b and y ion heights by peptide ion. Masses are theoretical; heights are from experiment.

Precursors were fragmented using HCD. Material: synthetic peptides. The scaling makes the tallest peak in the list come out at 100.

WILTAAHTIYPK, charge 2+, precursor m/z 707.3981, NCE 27
147.113(6) [y1] 244.166(56) [y2] 300.171(69) [b2] 407.229(21) [y3]
413.255(12) [b3] 450.751(3) [y8 2+] 501.274(9) [y9 2+] 514.302(4) [b4]
520.313(4) [y4] 557.816(48) [y10 2+] 585.340(2) [b5] 614.358(13) [y11 2+]
621.361(8) [y5] 656.377(3) [b6] 758.420(21) [y6] 793.436(4) [b7]
829.457(24) [y7] 894.483(4) [b8] 900.494(28) [y8] 1001.541(57) [y9]
1007.567(9) [b9] 1114.625(100) [y10] 1170.631(23) [b10] 1227.710(7) [y11]

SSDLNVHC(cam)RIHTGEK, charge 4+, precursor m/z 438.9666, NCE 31
147.113(35) [y1] 175.071(38) [b2] 276.155(5) [y2] 286.145(4) [y5 2+]
290.098(4) [b3] 333.177(12) [y3] 357.166(2) [b9 3+] 377.180(1) [b7 2+]
379.858(5) [y9 3+] 412.880(3) [y10 3+] 420.738(4) [y7 2+] 434.225(28) [y4]
450.895(14) [y11 3+] 488.589(40) [y12 3+] 500.753(32) [y8 2+] 526.932(36) [y13 3+]
555.942(31) [y14 3+] 569.283(89) [y9 2+] 571.283(11) [y5] 618.817(50) [y10 2+]
675.838(100) [y11 2+] 684.367(4) [y6] 732.380(30) [y12 2+] 789.894(8) [y13 2+]
840.469(2) [y7] 1000.499(8) [y8] 1137.558(4) [y9]

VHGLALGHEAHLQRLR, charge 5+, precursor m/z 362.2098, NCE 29
175.119(16) [y1] 222.656(1) [y3 2+] 229.154(1) [y5 3+] 237.135(33) [b2]
274.840(3) [y6 3+] 286.685(3) [y4 2+] 288.203(4) [y2] 294.156(39) [b3]
298.519(1) [y7 3+] 343.227(17) [y5 2+] 387.220(59) [y9 3+] 406.227(47) [y10 3+]
407.240(19) [b4] 411.756(15) [y6 2+] 443.921(8) [y11 3+] 447.275(49) [y7 2+]
457.746(1) [b9 2+] 467.600(3) [y12 3+] 478.277(23) [b5] 511.796(100) [y8 2+]
580.326(10) [y9 2+] 608.837(32) [y10 2+] 648.383(1) [b7] 665.379(3) [y11 2+]
685.447(2) [y5] 700.897(1) [y12 2+] 822.506(1) [y6] 893.543(1) [y7]

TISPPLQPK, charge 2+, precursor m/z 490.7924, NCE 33
147.113(6) [y1] 215.139(52) [b2] 244.166(22) [y2] 291.684(10) [y5 2+]
302.171(12) [b3] 340.211(47) [y6 2+] 372.224(8) [y3] 383.727(3) [y7 2+]
485.308(5) [y4] 582.361(83) [y5] 679.414(77) [y6] 766.446(100) [y7]

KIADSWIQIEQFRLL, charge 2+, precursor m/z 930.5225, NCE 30
242.186(17) [b2] 313.223(15) [b3] 401.287(20) [y3] 428.250(53) [b4]
515.282(24) [b5] 548.355(20) [y4] 676.414(36) [y5] 701.362(31) [b6]
805.457(68) [y6] 808.433(21) [b13 2+] 814.446(45) [b7] 864.975(17) [b14 2+]
918.541(45) [y7] 942.504(15) [b8] 1046.599(100) [y8] 1055.588(18) [b9]
1159.683(91) [y9] 1184.631(17) [b10] 1345.763(45) [y10] 1432.795(61) [y11]
1547.822(31) [y12] 1618.859(61) [y13]

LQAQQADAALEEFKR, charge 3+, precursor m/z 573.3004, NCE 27
175.119(2) [y1] 242.150(31) [b2] 303.214(1) [y2] 313.187(5) [b3]
354.687(1) [y5 2+] 411.229(3) [y6 2+] 441.246(1) [b4] 446.748(2) [y7 2+]
450.282(2) [y3] 482.267(4) [y8 2+] 539.780(3) [y9 2+] 569.304(1) [b5]
575.299(10) [y10 2+] 579.325(4) [y4] 639.328(17) [y11 2+] 640.341(2) [b6]
703.357(11) [y12 2+] 708.367(10) [y5] 738.876(100) [y13 2+] 755.368(1) [b7]
802.905(7) [y14 2+] 821.452(7) [y6] 826.405(1) [b8] 892.489(5) [y7]
897.442(2) [b9] 963.526(4) [y8] 1010.527(1) [b10] 1078.553(4) [y9]
1149.590(5) [y10] 1277.648(3) [y11]

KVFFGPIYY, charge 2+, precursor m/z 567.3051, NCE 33
182.081(83) [y1] 228.171(4) [b2] 290.168(2) [b5 2+] 338.694(5) [b6 2+]
345.145(76) [y2] 375.239(9) [b3] 522.307(11) [b4] 555.281(3) [y4]
579.329(54) [b5] 612.303(2) [y5] 676.382(11) [b6] 759.371(1) [y6]
789.466(100) [b7] 952.529(25) [b8]

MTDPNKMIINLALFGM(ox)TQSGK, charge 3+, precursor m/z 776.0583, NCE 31
147.113(8) [y1] 204.134(10) [y2] 233.095(18) [b2] 291.166(24) [y3]
348.122(15) [b3] 409.680(2) [b7 2+] 419.225(8) [y4] 436.203(16) [y8 2+]
466.222(7) [b8 2+] 492.745(9) [y9 2+] 520.273(20) [y5] 522.764(6) [b9 2+]
528.263(2) [y10 2+] 559.218(2) [b5] 579.786(62) [b10 2+] 636.328(40) [b11 2+]
667.308(13) [y6] 671.846(16) [b12 2+] 687.313(11) [b6] 724.329(93) [y7]
728.389(4) [b13 2+] 818.354(20) [b7] 871.398(100) [y8] 931.438(39) [b8]
984.482(60) [y9] 990.026(6) [y18 2+] 1044.522(26) [b9] 1047.540(3) [y19 2+]
1055.519(35) [y10] 1158.565(34) [b10] 1168.603(5) [y11] 1271.649(5) [b11]
1282.646(5) [y12] 1342.686(11) [b12] 1455.770(3) [b13]